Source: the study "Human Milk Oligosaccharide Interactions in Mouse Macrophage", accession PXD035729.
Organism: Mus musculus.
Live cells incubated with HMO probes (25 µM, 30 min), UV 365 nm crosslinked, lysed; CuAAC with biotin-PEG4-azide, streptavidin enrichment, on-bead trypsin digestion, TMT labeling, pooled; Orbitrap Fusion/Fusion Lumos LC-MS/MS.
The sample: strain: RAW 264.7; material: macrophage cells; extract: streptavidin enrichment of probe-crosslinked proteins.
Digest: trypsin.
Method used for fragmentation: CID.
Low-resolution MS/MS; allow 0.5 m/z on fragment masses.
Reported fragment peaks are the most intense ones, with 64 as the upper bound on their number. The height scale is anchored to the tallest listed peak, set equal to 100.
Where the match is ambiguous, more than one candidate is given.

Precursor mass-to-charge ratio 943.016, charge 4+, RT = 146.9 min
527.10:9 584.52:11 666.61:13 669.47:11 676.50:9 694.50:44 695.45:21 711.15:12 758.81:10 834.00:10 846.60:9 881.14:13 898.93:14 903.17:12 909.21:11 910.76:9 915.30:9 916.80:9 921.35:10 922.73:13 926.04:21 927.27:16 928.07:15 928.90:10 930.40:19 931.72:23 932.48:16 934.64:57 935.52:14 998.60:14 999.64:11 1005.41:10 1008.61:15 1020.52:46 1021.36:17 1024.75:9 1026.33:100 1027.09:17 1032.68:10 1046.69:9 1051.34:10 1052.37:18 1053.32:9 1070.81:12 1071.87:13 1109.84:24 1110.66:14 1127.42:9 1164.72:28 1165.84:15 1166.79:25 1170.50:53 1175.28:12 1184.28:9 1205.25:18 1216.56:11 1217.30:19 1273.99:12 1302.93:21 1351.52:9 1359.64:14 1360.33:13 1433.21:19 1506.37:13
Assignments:
- 1052.37: y17^2
- 1109.84: y18^2
- 1216.56: y20^2
- 1273.99: y21^2
- 1359.64: y23^2
- 1026.33: y26^3
- 1071.87: y27^3
- 694.50: b4
- 527.10: b7^2
- 669.47: b10^2
- 834.00: b13^2
- 1005.41: b16^2
- 1184.28: b19^2
- 1506.37: b23^2
- 676.50: b4-18
- 1175.28: b19-18^2
- 695.45: b4 isotope
Top hit: [TMT6plex]-IITHPNFNGNTLDN[Deamidated]DIMLIK[TMT6plex]LSSPATLNSR
Est. probability: 40%
Not ruled out: [TMT6plex]-IITHPNFN[Deamidated]GNTLDNDIMLIK[TMT6plex]LSSPATLNSR (25%); [TMT6plex]-IITHPNFNGNTLDNDIMLIK[TMT6plex]LSSPATLN[Deamidated]SR (10%); [TMT6plex]-IITHPN[Deamidated]FNGNTLDNDIMLIK[TMT6plex]LSSPATLNSR (5%)